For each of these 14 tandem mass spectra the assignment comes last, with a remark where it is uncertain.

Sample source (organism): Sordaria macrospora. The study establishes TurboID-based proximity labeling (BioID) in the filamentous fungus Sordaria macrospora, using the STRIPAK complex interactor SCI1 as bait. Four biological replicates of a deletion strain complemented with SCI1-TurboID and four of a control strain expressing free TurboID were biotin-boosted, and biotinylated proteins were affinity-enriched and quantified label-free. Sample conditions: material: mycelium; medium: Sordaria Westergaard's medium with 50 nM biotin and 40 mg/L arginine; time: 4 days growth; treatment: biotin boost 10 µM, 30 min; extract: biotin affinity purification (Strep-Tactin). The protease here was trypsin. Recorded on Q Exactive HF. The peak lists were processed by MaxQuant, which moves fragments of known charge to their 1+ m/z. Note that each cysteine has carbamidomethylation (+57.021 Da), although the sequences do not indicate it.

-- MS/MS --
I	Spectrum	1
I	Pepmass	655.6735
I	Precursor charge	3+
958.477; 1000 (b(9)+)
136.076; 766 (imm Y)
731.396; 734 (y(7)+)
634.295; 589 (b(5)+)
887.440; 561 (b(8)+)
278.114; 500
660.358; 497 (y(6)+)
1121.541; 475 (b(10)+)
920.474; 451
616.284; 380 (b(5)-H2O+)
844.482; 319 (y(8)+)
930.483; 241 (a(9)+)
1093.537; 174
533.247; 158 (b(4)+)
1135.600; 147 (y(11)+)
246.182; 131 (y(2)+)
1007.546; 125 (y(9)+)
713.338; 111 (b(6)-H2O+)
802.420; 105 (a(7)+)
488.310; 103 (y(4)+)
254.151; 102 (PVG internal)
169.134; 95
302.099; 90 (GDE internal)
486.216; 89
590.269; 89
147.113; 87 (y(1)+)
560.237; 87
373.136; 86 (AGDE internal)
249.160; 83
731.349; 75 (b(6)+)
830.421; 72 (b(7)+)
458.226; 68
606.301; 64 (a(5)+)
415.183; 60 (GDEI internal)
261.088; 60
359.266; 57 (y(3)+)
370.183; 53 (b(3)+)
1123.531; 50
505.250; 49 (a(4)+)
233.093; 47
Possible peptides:
1. [Formyl]-RGQYTPVGAYLAGDEIVK (85%)
2. anything else (15%)
Elemental formula: C88H137N23O28; Backbone bonds with an ion: 14 of 17; Precursor neutral mass: 1963.999 Da; Order not fixed by the main ion series: R1-Q3, G13-D14

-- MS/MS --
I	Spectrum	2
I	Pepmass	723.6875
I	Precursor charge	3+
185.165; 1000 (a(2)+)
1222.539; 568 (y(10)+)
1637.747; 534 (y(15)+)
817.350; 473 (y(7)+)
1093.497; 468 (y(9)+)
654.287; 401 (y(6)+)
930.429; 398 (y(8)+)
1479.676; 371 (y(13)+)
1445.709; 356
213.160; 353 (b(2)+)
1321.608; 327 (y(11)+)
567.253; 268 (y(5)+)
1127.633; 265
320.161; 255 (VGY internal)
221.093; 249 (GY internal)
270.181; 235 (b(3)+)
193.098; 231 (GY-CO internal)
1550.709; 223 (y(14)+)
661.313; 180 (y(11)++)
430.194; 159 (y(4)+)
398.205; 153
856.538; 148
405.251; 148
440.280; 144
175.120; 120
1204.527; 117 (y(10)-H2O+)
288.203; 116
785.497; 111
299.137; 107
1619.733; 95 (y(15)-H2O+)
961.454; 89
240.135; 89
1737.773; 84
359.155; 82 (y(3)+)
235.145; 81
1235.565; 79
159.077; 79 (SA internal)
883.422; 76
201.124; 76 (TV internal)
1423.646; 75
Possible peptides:
1. LVGYVSAGTVEYLYSHADD[Dehydrated]K (45%)
2. LVGYVSAGTVEYLYSHAD[Dehydrated]DK (45%)
Same sequence; the site is what is uncertain.
Precursor neutral mass: 2168.041 Da

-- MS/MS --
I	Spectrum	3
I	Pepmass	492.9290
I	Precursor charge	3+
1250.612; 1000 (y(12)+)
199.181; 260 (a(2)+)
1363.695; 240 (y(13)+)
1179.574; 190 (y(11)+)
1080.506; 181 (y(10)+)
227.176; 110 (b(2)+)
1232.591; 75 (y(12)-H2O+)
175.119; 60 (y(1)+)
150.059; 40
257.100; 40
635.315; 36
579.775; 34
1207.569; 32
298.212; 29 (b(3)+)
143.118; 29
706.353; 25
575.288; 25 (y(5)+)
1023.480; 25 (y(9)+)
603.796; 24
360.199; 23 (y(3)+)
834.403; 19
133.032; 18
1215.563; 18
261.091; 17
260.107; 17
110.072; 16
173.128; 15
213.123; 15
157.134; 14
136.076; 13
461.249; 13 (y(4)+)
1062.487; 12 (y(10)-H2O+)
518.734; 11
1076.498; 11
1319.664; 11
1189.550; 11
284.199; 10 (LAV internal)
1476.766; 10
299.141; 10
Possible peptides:
1. LLAVGPLSENTGQR and a sodium ion in place of a proton (+21.982 Da), position not fixed by the fragments (90%)
Precursor neutral mass: 1475.765 Da

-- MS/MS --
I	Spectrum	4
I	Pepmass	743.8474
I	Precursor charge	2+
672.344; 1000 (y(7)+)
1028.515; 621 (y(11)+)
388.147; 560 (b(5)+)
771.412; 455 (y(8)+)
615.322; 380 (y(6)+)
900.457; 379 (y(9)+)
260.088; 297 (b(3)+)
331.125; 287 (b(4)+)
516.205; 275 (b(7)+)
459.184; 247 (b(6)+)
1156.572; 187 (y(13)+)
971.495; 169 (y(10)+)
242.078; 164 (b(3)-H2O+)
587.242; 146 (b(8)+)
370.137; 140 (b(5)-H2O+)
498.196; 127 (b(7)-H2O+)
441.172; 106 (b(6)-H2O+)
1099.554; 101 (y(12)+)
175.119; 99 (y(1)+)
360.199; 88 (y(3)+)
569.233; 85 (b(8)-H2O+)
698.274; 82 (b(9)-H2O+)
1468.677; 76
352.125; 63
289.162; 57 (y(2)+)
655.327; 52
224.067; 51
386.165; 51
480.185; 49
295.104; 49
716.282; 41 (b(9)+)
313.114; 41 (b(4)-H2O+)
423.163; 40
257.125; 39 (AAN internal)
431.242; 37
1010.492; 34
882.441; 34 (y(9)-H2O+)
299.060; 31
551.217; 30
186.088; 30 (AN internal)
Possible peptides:
1. [Formyl]-SSGAGAGAEVGPSAANR (65%)
2. S[Formyl]SGAGAGAEVGPSAANR (10%)
3. SS[Formyl]GAGAGAEVGPSAANR (10%)
Same sequence; the site is what is uncertain.
Precursor neutral mass: 1485.680 Da

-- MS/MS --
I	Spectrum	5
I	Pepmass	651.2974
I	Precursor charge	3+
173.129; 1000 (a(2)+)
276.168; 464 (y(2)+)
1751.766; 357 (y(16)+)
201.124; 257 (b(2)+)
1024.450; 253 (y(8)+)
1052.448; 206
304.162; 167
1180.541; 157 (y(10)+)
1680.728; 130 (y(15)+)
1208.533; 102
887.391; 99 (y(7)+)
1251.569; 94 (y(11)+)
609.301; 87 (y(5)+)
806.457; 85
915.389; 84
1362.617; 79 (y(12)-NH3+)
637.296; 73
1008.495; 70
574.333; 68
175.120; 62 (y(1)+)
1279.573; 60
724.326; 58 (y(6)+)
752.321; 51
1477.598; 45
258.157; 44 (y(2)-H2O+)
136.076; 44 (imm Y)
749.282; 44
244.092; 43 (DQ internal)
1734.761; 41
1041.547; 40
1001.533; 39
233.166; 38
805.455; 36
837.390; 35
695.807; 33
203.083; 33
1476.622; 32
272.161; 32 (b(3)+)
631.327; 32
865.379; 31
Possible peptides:
1. TVAGT[Formyl]DQAGVHYDFADTR (75%)
2. TVAGTDQAGVHYDFADT[Formyl]R (5%)
3. anything else (20%)
Same sequence; the site is what is uncertain.
Precursor neutral mass: 1950.870 Da

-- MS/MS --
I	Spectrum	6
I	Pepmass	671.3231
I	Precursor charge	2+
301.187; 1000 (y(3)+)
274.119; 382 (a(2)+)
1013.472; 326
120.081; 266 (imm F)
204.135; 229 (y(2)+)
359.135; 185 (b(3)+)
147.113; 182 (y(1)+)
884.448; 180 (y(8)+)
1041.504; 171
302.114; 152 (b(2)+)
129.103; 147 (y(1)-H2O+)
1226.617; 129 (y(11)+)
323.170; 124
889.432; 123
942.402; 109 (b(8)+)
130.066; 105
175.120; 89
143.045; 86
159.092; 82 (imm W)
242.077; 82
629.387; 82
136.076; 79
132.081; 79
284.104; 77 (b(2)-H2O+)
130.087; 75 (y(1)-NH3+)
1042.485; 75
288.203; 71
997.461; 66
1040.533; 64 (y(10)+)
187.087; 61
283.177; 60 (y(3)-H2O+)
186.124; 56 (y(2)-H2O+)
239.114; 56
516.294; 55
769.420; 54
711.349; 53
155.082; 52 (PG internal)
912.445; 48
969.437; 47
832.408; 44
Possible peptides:
1. DWGVDVFTVPGK, carrying a sodium ion in place of a proton (+21.982 Da) at an undetermined site (90%)
Precursor neutral mass: 1340.632 Da

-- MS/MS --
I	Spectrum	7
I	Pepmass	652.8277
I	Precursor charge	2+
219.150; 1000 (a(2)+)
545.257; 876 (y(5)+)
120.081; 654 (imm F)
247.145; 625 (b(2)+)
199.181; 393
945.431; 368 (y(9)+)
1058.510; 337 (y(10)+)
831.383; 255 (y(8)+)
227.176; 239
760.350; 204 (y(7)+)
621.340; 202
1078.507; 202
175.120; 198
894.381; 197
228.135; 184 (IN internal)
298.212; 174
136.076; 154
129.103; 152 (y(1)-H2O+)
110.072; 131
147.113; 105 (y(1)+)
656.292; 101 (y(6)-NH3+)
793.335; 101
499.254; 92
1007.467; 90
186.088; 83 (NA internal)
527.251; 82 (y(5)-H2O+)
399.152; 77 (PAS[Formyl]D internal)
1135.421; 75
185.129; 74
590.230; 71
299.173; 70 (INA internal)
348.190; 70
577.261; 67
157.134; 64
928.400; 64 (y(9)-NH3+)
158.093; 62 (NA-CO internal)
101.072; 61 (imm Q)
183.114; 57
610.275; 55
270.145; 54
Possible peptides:
1. FVINASQPAS[Formyl]DK (85%)
2. anything else (15%)
Elemental formula: C57H89N15O20; Backbone bonds with an ion: 6 of 11; Precursor neutral mass: 1303.641 Da; Order not fixed by the main ion series: F1-V2, S6-Q7, P8-D11

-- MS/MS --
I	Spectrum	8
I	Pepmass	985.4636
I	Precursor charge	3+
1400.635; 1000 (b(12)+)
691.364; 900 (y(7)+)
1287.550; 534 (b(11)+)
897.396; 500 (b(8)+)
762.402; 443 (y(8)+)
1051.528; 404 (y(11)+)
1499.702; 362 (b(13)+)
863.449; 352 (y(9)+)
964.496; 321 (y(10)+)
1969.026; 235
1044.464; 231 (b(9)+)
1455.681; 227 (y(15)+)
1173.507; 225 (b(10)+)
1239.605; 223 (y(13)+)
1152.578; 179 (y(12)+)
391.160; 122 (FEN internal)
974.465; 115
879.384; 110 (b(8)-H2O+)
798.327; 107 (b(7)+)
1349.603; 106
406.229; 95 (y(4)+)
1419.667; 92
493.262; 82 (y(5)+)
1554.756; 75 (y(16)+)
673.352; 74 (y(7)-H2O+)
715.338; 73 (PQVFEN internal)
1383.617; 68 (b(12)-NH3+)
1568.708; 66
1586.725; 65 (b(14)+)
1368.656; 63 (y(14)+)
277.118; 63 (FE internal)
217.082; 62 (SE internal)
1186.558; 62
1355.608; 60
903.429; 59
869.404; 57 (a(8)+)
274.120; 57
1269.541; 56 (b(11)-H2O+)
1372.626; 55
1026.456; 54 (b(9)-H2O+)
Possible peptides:
1. [Formyl]-EGDDKPQVFENIVSESTSTTAPTSSATK (75%)
2. anything else (25%)
Precursor neutral mass: 2953.369 Da

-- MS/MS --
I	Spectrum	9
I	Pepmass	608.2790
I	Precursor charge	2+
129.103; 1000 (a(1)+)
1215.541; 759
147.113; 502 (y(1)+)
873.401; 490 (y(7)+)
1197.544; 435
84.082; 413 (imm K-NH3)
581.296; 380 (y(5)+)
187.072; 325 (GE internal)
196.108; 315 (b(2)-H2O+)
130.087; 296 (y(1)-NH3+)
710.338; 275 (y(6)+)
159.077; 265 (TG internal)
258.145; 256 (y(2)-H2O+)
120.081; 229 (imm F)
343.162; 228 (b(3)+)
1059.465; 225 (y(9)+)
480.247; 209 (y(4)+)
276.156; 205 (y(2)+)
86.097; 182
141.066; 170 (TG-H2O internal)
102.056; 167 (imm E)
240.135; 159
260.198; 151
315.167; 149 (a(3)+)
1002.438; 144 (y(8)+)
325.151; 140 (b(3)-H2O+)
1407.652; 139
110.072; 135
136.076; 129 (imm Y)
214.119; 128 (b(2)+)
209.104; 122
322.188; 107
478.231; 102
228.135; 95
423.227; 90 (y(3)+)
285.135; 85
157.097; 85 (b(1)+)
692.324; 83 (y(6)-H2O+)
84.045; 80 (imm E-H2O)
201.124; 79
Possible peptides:
1. [Formyl]-KGEYETGFEK (90%)
Elemental formula: C54H78N12O20; Backbone bonds with an ion: 9 of 9; Precursor neutral mass: 1214.543 Da; Order not fixed by the main ion series: none

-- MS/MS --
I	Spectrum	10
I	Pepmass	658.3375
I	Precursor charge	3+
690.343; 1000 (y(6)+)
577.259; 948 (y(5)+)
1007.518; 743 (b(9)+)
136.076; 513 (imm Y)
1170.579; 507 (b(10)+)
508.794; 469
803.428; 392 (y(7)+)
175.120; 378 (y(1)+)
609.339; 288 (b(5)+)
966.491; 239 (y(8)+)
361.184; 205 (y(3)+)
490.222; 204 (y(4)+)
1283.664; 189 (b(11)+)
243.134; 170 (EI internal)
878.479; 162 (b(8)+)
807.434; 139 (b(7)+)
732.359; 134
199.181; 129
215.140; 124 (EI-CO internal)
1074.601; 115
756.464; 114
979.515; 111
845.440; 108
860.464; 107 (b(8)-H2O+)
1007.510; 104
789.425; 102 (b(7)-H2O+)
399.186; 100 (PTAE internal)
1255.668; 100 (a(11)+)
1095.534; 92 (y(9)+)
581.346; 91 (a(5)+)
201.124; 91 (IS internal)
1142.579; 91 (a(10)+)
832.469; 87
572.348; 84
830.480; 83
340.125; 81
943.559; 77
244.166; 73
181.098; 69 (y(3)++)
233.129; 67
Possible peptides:
1. LRD[Dehydrated]EIPTAEYLISEADR (70%)
2. LRDE[Dehydrated]IPTAEYLISEADR (15%)
3. anything else (15%)
Same sequence; the site is what is uncertain.
Precursor neutral mass: 1971.991 Da

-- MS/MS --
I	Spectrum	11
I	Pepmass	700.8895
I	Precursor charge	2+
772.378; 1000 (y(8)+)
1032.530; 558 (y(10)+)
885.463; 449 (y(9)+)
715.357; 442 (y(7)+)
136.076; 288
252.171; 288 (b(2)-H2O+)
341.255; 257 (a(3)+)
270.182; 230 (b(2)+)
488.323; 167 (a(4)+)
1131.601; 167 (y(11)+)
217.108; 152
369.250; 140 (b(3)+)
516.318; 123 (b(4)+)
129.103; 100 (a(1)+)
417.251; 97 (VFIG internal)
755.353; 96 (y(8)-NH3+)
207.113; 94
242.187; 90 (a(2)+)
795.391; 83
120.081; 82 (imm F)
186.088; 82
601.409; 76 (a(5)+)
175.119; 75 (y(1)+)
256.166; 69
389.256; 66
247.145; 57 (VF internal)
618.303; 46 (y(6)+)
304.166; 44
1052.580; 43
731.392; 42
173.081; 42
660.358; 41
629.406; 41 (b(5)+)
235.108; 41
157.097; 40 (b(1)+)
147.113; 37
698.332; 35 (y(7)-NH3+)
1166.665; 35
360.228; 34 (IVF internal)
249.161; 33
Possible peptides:
1. [Formyl]-KIVFIGPPGSAMR (70%)
2. K[Formyl]IVFIGPPGSAMR (15%)
3. anything else (15%)
Same sequence; the site is what is uncertain.
Precursor neutral mass: 1399.764 Da

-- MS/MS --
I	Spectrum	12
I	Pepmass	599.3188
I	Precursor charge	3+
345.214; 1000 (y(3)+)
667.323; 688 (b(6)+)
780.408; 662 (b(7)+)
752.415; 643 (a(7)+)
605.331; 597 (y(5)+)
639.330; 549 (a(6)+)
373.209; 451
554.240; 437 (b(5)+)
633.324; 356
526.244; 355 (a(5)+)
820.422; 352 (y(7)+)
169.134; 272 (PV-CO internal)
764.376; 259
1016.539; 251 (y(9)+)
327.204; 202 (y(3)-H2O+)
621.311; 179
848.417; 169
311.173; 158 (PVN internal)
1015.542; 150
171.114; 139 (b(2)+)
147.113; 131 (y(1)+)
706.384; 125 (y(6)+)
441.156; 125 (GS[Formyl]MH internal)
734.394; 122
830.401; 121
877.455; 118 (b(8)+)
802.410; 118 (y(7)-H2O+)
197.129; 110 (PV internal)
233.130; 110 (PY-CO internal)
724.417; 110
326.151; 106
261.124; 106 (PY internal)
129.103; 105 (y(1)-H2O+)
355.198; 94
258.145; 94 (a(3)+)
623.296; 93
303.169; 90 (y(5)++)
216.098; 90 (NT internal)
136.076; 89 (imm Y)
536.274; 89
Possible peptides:
1. IGS[Formyl]MHLLPVNTPYPTK (50%)
2. [Formyl]-IGSMHLLPVNTPYPTK (30%)
3. anything else (20%)
Same sequence; the site is what is uncertain.
Precursor neutral mass: 1794.935 Da

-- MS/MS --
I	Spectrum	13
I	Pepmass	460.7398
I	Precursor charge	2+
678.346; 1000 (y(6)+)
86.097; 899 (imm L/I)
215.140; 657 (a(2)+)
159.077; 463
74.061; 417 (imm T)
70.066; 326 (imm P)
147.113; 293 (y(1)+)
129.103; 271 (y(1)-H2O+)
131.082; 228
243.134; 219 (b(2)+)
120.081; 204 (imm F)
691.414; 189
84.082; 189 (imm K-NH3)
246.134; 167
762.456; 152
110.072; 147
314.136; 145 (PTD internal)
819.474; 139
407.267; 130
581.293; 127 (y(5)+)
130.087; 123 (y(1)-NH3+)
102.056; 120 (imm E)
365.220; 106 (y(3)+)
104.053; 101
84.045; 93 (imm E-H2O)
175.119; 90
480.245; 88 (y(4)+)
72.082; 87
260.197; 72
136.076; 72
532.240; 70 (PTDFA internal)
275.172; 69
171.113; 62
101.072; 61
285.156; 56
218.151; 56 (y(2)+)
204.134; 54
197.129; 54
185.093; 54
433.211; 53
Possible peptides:
1. LEPTDFAK (99%)
Elemental formula: C42H65N9O14; Backbone bonds with an ion: 6 of 7; Precursor neutral mass: 919.465 Da; Termini: one end was not made by the enzyme; Order not fixed by the main ion series: L1-E2

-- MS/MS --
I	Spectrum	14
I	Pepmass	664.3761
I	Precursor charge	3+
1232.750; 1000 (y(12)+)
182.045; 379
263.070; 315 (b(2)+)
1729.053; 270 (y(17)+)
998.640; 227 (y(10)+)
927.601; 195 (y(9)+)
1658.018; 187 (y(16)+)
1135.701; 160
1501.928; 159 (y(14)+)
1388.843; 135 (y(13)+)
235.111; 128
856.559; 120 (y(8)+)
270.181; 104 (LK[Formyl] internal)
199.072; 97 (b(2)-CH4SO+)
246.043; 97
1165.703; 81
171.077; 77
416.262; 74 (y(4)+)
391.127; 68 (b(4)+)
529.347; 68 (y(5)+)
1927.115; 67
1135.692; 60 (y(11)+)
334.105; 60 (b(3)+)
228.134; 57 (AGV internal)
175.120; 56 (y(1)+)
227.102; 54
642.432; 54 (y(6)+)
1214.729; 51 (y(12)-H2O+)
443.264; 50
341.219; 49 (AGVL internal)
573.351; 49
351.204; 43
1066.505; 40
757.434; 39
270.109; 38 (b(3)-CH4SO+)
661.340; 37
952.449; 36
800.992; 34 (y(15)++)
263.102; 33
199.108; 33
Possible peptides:
1. DM[Oxidation]AGVLK[Formyl]PHAATLLIGAIR (90%)
Elemental formula: C88H151N25O25S; Backbone bonds with an ion: 14 of 18; Precursor neutral mass: 1990.106 Da; Order not fixed by the main ion series: D1-M2, T12-L13, G16-I18